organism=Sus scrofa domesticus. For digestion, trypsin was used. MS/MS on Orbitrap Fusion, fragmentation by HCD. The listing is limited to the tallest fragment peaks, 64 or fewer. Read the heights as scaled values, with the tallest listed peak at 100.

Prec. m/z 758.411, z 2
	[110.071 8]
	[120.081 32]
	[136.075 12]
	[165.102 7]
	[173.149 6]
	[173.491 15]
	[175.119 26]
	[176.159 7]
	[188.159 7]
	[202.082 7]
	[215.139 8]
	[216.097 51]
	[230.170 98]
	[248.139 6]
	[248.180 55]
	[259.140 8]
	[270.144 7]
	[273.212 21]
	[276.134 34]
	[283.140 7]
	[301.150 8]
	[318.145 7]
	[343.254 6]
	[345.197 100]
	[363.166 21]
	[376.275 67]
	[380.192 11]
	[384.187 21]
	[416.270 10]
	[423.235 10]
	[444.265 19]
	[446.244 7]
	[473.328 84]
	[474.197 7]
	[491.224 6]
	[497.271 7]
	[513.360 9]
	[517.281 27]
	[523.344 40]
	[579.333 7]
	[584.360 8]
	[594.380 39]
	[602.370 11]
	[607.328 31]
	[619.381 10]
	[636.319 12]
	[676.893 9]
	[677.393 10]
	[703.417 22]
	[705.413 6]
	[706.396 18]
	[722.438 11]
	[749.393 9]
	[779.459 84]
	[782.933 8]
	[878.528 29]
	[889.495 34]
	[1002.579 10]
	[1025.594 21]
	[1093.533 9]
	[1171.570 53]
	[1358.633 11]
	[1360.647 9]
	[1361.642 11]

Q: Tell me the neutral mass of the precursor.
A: Computed: 1514.807 Da. Method: (m/z − 1.00728) × 2.

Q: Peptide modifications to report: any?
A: Yes (a TMT 6/10/11-plex tag on K11).

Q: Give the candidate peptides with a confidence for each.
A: TNFQFVGQAFK(tmt) (prob. 0.99)

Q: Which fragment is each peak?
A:
mz,ion
376.275,y1
523.344,y2
594.380,y3
722.438,y4
779.459,y5
878.528,y6
1025.594,y7
216.097,b2
363.166,b3
491.224,b4
705.413,y4-NH3
474.197,b4-NH3
120.081,imm. F
230.170,intact tag

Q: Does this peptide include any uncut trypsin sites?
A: Missed sites: 0.

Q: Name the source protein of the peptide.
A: Titin (A0A480SN35), residues 27579 to 27589; number of other genes with the same peptide: 18.

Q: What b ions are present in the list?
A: b2, b3 and b4.